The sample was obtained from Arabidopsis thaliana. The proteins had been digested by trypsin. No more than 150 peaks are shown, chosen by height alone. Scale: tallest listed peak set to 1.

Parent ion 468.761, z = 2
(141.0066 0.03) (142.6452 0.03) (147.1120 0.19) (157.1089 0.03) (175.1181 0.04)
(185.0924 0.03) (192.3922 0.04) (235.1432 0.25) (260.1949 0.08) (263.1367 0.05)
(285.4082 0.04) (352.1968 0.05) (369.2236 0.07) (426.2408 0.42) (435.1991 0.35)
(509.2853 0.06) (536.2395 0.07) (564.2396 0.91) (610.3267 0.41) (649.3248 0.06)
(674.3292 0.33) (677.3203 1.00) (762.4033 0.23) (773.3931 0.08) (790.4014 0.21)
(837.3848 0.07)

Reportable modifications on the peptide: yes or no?
No, there is none to report.

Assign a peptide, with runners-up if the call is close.
RYDEIIK
Match confidence: very likely, 95%

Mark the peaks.
y1 = 147.11 | y2 = 260.19 | b3 = 435.20 | b4 = 564.24 | b5 = 677.32 | b6 = 790.40 | y6-H2O = 762.40 | a4 = 536.24 | a5 = 649.32

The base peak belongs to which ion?
m/z 677.3203 is identified as b5, representing the first 5 residues (RYDEI), charge 1+.

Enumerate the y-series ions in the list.
y1 and y2.

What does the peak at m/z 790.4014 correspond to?
The peak at m/z 790.4014 is the ion b6, which here means the first 6 residues (RYDEII), charge 1+.

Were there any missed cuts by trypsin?
The chain stayed uncut after R1, which makes 1.